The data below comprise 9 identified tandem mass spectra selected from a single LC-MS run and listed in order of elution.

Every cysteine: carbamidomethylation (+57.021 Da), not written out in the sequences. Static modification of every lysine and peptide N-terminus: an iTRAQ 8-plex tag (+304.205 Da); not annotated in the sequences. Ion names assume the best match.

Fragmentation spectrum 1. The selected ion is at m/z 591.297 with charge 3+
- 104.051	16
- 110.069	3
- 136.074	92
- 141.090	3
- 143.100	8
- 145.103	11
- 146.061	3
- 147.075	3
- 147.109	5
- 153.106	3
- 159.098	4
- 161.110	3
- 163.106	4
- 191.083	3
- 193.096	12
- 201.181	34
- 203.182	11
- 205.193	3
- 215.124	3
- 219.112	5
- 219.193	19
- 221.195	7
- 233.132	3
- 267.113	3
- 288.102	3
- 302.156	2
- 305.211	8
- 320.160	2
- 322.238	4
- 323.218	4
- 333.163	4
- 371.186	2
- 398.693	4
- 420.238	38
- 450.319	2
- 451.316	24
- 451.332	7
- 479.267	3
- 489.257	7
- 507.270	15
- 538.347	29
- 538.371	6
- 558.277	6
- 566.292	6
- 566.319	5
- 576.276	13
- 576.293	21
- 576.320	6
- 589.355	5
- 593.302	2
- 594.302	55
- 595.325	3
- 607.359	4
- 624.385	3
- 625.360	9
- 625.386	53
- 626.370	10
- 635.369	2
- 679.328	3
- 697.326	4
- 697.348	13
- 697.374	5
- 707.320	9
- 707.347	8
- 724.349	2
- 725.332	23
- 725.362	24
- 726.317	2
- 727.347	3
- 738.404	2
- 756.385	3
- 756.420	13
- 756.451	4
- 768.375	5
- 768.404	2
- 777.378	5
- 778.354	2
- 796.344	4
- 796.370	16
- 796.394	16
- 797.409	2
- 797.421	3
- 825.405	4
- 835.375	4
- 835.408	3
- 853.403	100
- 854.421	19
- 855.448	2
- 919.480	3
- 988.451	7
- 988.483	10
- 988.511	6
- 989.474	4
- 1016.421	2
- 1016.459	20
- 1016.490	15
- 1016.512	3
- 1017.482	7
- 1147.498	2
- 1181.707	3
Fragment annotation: 853.403 [b6]; 136.074 [Imm-Y]; 594.302 [b3]; 625.386 [y3]; 420.238 [b1]; 538.347 [y2]; 451.316 [y1]; 725.332 [b4]; 576.293 [b3-H2O]; 1016.459 [b7]; 104.051 [Imm-M]; 796.370 [b5]; 507.270 [b2]; 756.420 [y4]; 697.348 [a4]; 305.211 [whole tag]; 489.257 [b2-H2O]; 825.405 [a6]; 919.480 [y5]; 738.404 [y4-H2O]; 1147.498 [b8]
Candidate peptides:
1) DSSMAGYMSSK, 99%
Measured neutral mass: 1770.869 Da

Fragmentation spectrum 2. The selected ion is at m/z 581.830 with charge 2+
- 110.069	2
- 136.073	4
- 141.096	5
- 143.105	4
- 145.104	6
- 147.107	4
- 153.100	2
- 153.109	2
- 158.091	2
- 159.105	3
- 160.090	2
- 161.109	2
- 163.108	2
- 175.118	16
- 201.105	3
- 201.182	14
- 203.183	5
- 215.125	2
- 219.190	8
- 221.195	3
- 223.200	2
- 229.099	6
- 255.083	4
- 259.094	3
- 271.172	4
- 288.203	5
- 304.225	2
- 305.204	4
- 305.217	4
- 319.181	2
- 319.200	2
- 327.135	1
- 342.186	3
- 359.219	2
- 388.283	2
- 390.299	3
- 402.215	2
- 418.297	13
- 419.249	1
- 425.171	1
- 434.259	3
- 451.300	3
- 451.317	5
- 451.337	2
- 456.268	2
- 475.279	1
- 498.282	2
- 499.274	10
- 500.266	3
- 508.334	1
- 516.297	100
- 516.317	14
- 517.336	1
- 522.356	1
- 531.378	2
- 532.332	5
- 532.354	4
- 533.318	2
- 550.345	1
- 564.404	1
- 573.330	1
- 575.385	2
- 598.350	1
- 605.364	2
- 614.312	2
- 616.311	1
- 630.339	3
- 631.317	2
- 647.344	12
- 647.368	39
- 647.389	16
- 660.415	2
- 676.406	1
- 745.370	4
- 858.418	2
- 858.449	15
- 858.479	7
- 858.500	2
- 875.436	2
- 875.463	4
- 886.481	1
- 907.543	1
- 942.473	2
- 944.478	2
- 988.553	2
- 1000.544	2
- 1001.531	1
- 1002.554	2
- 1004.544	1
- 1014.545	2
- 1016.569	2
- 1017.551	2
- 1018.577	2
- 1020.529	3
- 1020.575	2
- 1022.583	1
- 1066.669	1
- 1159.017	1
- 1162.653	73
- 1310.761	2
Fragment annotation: 516.297 [y4]; 1162.653 [precursor]; 647.368 [b3]; 175.118 [y1]; 418.297 [b1]; 499.274 [y4-NH3]; 288.203 [y2]; 532.332 [b2]; 745.370 [y6]; 271.172 [y2-NH3]; 875.463 [b5]; 342.186 [PMI internal]; 390.299 [a1]; 630.339 [b3-NH3]; 158.091 [y1-NH3]; 402.215 [y3-NH3]; 858.418 [b5-NH3]; 988.553 [b6]; 631.317 [y5]; 419.249 [y3]
Candidate peptides:
1) LNDPMIR, 98%
Measured neutral mass: 1161.645 Da

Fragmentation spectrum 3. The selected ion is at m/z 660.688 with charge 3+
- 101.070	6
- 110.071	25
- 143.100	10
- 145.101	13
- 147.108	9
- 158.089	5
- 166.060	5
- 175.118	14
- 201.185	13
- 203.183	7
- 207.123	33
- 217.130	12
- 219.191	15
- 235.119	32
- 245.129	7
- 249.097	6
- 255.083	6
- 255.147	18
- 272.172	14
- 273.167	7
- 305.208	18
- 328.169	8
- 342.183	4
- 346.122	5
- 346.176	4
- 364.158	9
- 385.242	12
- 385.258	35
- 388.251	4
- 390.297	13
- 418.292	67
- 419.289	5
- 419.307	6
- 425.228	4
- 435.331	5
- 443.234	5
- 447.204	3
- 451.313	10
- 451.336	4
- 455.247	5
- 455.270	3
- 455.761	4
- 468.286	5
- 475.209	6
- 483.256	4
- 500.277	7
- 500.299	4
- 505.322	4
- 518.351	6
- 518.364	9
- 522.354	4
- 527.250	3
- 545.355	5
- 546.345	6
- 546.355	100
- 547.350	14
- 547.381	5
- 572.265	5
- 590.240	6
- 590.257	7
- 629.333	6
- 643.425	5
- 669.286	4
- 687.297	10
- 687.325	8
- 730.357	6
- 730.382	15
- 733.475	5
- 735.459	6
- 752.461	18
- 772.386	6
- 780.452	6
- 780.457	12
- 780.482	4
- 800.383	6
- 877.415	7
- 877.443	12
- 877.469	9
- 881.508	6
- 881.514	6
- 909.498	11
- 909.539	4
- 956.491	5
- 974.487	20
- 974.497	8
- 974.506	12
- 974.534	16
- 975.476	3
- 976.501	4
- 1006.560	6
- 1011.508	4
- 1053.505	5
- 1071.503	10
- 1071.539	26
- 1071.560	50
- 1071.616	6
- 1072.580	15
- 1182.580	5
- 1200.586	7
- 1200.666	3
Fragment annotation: 546.355 [b2]; 418.292 [b1]; 385.258 [y3]; 1071.539 [y9]; 110.071 [Imm-H]; 255.147 [y2-NH3]; 730.382 [y6]; 272.172 [y2]; 175.118 [y1]; 390.297 [a1]; 780.457 [b4]; 877.443 [y7]; 909.498 [b5]; 687.297 [PPFTED internal]; 364.158 [PHE internal]; 518.364 [a2]; 974.497 [y8]; 500.277 [y4]; 1200.586 [y10]; 1006.560 [b6]; 590.240 [PFTED internal]; 101.070 [Imm-Q]; 881.514 [a5]; 629.333 [y5]; 346.122 [TED internal]; 1182.580 [y10-H2O]; 956.491 [y8-H2O]; 158.089 [y1-NH3]; 483.256 [y4-NH3]; 342.183 [PPF internal]; 346.176 [PFT internal]
Candidate peptides:
1) IQPHEPPFTEDLPR, 99%
Measured neutral mass: 1979.042 Da

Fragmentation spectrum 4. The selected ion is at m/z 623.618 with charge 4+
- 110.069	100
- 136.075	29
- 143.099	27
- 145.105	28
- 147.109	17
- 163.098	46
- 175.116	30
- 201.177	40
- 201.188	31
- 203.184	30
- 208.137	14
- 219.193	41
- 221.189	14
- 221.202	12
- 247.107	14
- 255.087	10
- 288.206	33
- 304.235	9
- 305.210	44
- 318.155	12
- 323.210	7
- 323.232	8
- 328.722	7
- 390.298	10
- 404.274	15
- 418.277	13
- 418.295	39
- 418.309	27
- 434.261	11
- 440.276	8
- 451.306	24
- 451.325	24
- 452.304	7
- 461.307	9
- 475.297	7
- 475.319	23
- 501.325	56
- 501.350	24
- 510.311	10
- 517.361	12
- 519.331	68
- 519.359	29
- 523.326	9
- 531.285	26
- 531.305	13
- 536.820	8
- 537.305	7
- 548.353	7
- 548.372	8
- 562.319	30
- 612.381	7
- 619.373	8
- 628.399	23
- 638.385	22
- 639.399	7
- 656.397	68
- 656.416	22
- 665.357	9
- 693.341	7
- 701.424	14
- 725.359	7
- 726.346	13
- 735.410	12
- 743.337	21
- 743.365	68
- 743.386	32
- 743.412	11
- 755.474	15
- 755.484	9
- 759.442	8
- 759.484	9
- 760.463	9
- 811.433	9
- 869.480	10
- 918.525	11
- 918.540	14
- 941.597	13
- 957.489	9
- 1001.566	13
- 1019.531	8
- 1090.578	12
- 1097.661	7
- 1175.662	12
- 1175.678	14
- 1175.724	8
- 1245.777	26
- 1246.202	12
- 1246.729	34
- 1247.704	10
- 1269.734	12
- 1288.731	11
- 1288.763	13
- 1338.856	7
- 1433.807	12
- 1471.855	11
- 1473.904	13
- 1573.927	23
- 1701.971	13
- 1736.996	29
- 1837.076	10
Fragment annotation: 110.069 [Imm-H]; 743.365 [y6]; 656.397 [b3]; 501.325 [b2-H2O]; 305.210 [whole tag]; 418.295 [b1]; 288.206 [y2]; 175.116 [y1]; 136.075 [Imm-Y]; 1736.996 [y12]; 531.285 [y4]; 628.399 [a3]; 1573.927 [y11]; 638.385 [b3-H2O]; 755.474 [b4]; 918.540 [b5]; 701.424 [y9^2]; 1001.566 [b6-H2O]; 726.346 [y6-NH3]; 1288.763 [y8]; 735.410 [b14^3]; 1175.662 [y7]; 918.525 [y13^2]; 390.298 [a1]; 619.373 [precursor-NH3^4]; 725.359 [y6-H2O]
Candidate peptides:
1) LTHVYTAILKPDNELR, 99%
Measured neutral mass: 2490.443 Da

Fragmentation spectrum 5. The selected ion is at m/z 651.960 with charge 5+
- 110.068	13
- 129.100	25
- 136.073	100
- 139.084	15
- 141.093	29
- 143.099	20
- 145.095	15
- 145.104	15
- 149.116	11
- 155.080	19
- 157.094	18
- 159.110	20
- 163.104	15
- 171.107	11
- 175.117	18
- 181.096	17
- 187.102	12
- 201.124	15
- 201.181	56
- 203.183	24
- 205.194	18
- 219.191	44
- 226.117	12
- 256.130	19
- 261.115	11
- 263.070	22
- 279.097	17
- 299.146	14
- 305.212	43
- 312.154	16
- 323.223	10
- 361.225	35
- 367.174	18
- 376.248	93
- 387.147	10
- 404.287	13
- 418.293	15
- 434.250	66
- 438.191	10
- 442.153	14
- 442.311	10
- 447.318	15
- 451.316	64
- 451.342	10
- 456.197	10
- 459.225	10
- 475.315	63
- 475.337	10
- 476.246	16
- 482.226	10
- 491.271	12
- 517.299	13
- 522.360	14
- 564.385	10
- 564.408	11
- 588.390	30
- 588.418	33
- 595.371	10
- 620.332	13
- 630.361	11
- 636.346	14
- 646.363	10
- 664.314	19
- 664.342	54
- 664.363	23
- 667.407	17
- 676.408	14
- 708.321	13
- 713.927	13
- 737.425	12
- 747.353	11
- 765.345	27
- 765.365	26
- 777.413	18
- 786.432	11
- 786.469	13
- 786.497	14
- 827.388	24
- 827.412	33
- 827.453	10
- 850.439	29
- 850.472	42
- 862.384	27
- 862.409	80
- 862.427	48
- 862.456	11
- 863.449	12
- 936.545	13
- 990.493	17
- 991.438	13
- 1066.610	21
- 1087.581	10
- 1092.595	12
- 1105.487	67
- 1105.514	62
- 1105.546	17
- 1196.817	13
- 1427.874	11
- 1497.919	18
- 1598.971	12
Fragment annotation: 136.073 [Imm-Y]; 1105.487 [b6]; 434.250 [b1]; 451.316 [y1]; 664.342 [b3]; 305.212 [whole tag]; 827.412 [b4]; 1497.919 [y8]; 636.346 [a3]; 713.927 [y7^2]; 517.299 [b2-H2O]; 1598.971 [y9]; 442.311 [y2^2]
Candidate peptides:
1) ETEYYDVLGVSPTATEAEIKK, 90%
Measured neutral mass: 3254.764 Da

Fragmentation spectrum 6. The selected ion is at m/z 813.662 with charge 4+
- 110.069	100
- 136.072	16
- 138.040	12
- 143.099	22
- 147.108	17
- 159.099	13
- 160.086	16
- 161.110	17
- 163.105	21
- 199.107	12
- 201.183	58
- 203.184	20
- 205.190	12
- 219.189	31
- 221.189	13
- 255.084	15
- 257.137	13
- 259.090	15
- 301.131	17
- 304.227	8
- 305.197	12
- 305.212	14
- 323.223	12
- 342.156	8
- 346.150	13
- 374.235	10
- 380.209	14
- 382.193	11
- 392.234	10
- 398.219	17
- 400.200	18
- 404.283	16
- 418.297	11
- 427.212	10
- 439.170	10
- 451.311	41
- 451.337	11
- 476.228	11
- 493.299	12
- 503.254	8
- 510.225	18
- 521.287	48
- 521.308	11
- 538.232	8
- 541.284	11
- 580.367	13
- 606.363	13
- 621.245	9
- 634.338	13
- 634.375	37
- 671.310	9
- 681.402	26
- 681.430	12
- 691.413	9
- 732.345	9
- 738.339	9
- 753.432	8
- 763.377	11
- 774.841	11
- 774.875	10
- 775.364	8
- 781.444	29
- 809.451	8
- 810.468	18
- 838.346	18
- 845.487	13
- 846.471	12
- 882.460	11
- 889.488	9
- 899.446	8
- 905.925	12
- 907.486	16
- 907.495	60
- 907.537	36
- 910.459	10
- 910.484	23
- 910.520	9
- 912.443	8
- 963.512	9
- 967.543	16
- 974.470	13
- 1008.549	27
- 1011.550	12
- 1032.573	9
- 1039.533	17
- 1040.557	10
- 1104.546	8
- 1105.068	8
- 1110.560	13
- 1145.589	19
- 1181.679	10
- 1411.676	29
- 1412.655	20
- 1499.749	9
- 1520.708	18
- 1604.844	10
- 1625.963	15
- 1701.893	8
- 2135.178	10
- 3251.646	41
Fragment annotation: 110.069 [Imm-H]; 907.495 [y5]; 521.287 [b2]; 451.311 [y1]; 634.375 [b3]; 1411.676 [b10]; 781.444 [b4]; 681.402 [y3]; 910.484 [b5]; 400.200 [HVY internal]; 398.219 [HIF internal]; 1039.533 [b6]; 305.212 [whole tag]; 974.470 [b14^2]; 1110.560 [b7]; 580.367 [y2]; 905.925 [b13^2]; 493.299 [a2]; 1604.844 [y10]; 889.488 [y5-H2O]; 1104.546 [b16^2]
Candidate peptides:
1) SELFEEAGEDHVYHIFHPETEK, 99%
Measured neutral mass: 3250.619 Da
Further peaks fit a co-eluting peptide: VTWPGYHIITSAAEASK/3 at m/z 813.79, with 691.413 [b3]; 845.487 [b5]; 967.543 [y7]; 1008.549 [b6]; 1181.679 [y9]

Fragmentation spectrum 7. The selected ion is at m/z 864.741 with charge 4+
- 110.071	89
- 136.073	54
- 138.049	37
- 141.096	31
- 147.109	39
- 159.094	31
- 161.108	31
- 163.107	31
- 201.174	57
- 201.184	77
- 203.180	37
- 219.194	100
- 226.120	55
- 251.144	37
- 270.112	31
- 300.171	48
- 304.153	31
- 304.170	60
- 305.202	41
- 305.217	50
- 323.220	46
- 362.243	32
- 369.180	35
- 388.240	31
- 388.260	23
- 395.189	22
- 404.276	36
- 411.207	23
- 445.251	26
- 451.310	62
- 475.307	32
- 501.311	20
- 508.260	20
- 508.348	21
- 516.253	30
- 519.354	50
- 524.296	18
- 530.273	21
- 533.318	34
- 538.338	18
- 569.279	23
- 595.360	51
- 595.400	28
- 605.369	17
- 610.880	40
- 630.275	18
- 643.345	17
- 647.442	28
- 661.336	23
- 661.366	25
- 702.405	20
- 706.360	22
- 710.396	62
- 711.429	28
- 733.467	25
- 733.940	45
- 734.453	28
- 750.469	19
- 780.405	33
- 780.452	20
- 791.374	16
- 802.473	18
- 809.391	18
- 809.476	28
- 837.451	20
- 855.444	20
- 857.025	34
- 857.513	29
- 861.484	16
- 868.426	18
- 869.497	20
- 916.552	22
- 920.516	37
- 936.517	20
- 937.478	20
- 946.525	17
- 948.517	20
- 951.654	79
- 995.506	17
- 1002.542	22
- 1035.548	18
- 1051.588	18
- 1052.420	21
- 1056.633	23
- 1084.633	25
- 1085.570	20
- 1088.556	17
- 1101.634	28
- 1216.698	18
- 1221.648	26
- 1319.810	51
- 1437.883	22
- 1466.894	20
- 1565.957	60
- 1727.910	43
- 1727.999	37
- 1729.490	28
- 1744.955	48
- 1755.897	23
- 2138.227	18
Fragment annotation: 110.071 [Imm-H]; 951.654 [b3]; 451.310 [y1]; 1565.957 [b9]; 1319.810 [b7]; 595.360 [y3]; 519.354 [b2]; 733.940 [b8^2]; 610.880 [b6^2]; 369.180 [PGDV internal]; 857.025 [b10^2]; 270.112 [PGD internal]; 445.251 [y9^3]; 1002.542 [b22^3]; 508.348 [y2]; 1466.894 [b8]; 937.478 [y14-NH3^2]
Candidate peptides:
1) TLKPGDVFVFPQGQLHFQVNSGK, 99%
Measured neutral mass: 3454.935 Da

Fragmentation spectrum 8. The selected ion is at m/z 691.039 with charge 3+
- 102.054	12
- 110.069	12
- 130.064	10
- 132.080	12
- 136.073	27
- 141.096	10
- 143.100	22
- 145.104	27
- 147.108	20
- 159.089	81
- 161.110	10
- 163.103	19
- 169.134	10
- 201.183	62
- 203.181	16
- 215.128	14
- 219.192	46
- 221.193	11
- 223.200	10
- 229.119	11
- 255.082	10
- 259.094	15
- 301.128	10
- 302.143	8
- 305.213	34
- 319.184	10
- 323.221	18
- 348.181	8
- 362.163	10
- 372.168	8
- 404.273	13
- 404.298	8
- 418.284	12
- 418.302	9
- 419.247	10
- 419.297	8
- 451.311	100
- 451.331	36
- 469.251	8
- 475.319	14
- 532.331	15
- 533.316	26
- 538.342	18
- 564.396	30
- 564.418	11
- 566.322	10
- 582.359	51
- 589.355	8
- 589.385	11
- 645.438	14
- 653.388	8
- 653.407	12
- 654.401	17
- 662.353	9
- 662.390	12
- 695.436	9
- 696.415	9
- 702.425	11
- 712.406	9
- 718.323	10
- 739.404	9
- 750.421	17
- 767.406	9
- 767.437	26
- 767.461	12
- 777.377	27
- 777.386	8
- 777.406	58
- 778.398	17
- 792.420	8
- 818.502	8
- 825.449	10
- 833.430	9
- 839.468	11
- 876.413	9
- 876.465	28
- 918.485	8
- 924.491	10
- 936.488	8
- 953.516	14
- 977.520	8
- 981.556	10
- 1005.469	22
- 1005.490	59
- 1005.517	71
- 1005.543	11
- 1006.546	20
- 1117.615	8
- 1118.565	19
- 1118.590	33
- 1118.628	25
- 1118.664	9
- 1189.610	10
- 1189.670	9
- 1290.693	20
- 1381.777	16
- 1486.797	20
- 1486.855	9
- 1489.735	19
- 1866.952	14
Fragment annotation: 451.311 [y1]; 1005.517 [b6]; 582.359 [y2]; 305.213 [whole tag]; 1118.590 [b7]; 876.465 [b5]; 533.316 [b2]; 767.437 [y4]; 1489.735 [b10]; 750.421 [y4-NH3]; 953.516 [y5]; 102.054 [Imm-E]; 418.302 [b1]; 936.488 [y5-NH3]; 372.168 [WNA internal]; 653.388 [y3]; 777.386 [b4]
Candidate peptides:
1) LDEDVEIWNAMK, 99%
Measured neutral mass: 2070.095 Da

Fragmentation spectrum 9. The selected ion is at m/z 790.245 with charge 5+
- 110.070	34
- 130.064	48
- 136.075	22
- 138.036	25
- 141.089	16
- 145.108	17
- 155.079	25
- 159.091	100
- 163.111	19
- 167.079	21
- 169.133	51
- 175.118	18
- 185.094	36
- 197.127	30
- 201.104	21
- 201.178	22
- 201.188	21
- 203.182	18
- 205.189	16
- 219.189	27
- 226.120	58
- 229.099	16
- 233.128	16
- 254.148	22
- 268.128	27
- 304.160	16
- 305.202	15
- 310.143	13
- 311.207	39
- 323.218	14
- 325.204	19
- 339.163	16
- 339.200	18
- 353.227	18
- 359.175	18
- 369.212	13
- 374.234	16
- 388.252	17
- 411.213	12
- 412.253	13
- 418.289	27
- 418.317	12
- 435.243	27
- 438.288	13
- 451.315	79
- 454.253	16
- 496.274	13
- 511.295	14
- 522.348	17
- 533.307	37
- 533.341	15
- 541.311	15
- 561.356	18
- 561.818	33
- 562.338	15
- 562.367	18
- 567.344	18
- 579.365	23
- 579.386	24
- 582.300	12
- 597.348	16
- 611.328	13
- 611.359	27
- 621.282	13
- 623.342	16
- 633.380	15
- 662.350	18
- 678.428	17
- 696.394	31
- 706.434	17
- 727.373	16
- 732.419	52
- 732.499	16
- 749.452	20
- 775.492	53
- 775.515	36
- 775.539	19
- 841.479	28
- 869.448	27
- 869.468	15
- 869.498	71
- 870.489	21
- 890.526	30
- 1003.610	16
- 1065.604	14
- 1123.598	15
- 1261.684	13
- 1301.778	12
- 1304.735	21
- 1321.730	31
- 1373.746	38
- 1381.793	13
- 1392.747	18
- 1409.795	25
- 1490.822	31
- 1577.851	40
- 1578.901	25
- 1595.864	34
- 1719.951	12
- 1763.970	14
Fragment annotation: 159.091 [Imm-W]; 451.315 [y1]; 226.120 [APG internal]; 775.492 [y4]; 732.419 [b4]; 1577.851 [b13-H2O]; 533.307 [b7^2]; 110.070 [Imm-H]; 1595.864 [b13]; 561.818 [b8^2]; 1490.822 [b12-H2O]; 696.394 [b11-H2O^2]; 890.526 [y5]; 841.479 [a5]; 611.359 [b9^2]; 435.243 [b5^2]; 418.289 [b1]; 1409.795 [b11]; 579.386 [y2]; 1304.735 [b10-H2O]; 339.200 [PGAL internal]; 1392.747 [b11-NH3]; 388.252 [y4^2]; 1003.610 [y6]; 869.468 [b5]; 633.380 [a3]; 1065.604 [b7]; 1763.970 [b14-H2O]; 1301.778 [y10]
Candidate peptides:
1) IDQAHPVGVTSVSWAPSTAPGALVGAGLLDPVQK, 90%
Measured neutral mass: 3946.189 Da

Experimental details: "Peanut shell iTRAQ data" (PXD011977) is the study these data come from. The specimen is from Arachis hypogaea. The protease here was trypsin. Instrument = TripleTOF 5600.